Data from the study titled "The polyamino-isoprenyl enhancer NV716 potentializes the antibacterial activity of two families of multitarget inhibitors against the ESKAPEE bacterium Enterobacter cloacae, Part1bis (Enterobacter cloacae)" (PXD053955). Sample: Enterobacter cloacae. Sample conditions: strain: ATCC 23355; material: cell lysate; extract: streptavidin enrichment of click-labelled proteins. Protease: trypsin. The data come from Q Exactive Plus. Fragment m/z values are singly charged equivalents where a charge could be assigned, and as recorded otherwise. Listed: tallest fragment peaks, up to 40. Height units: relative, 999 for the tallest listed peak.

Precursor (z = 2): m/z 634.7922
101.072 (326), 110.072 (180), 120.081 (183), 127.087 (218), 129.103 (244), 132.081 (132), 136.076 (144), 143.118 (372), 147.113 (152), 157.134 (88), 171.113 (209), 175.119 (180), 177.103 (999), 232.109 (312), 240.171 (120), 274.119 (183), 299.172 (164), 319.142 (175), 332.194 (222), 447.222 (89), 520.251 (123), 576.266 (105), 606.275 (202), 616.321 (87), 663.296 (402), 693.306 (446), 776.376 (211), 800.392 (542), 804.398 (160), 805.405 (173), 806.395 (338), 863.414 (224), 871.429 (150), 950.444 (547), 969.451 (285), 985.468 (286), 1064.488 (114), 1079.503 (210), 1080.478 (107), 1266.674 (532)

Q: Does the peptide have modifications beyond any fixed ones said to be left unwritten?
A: Yes, this peptide carries carbamidomethylation on the N-terminus.

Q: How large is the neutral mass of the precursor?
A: M = (m/z − 1.00728) × 2 = 1267.570 Da.

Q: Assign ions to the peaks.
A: y1 147.113, y3 332.194, y4 447.222, y5 576.266, y6 663.296, y7 776.376, y8 863.414, y9 950.444, y10 1064.488, b2 319.142, y1-H2O 129.103, a1 177.103, imm Q 101.072, imm F 120.081

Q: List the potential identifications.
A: (+57.02)-FNSSLSEDGQK
Confidence in the match: good
Not ruled out: none

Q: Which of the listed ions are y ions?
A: y1, y3, y4, y5, y6, y7, y8, y9 and y10.

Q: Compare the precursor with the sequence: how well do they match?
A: Theory gives m/z 634.7913; the error is then +1.4 ppm.